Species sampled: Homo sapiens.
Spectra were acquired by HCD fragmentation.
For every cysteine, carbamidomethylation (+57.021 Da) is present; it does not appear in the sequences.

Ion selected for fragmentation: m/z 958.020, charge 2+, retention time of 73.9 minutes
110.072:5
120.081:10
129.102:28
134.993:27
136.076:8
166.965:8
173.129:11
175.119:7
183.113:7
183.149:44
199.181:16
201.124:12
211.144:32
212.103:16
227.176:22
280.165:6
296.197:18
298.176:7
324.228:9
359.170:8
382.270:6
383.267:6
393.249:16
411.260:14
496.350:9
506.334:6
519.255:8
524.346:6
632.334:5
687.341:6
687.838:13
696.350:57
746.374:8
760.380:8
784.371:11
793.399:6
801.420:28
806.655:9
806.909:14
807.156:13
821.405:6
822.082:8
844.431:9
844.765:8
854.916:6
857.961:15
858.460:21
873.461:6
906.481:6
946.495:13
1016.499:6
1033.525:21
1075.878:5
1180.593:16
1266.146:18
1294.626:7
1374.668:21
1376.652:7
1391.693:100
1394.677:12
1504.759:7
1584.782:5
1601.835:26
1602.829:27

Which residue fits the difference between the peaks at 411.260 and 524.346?
Delta = 113.086; match: leucine or isoleucine (L/I) (residue mass 113.084).

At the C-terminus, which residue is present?
N, asparagine.

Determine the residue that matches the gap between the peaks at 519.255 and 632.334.
The observed gap, 113.079, agrees with the residue mass of leucine or isoleucine (L/I), 113.084.

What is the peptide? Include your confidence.
ISLPLPNFSSLNLRETN
Match probability: 0.99

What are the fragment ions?
immonium F	120.081
a2	173.129
b2-H2O	183.113
internal LP-CO	183.149
b2	201.124
internal LP	211.144
internal PN	212.103
internal SLP-H2O	280.165
b3-H2O	296.197
internal SLP	298.176
internal LPL	324.228
internal PNF	359.170
a4	383.267
b4-H2O	393.249
b4	411.260
a5	496.350
b5-H2O	506.334
y4	519.255
b5	524.346
y5	632.334
y12-H2O++	687.341
y12-NH3++	687.838
y12++	696.350
y6	746.374
y14++	801.420
y15++	857.961
y15++ iso1	858.460
y8	946.495
y9-NH3	1016.499
y9	1033.525
y10	1180.593
y11	1294.626
y12-NH3	1374.668
y12	1391.693
y13	1504.759
y14-NH3	1584.782
y14	1601.835
y14 iso1	1602.829

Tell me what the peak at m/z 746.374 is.
Ion: y6. m/z: 746.374. Corresponds to the last 6 residues (NLRETN), charge 1+.

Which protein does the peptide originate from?
Vimentin (VIM, P08670), residues 411 to 427.

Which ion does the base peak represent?
The peak at m/z 1391.693 comes from y12, that is, the last 12 residues (PNFSSLNLRETN), charge 1+.

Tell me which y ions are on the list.
y4, y5, y6, y8, y9, y10, y11, y12, y13, y14 and y15.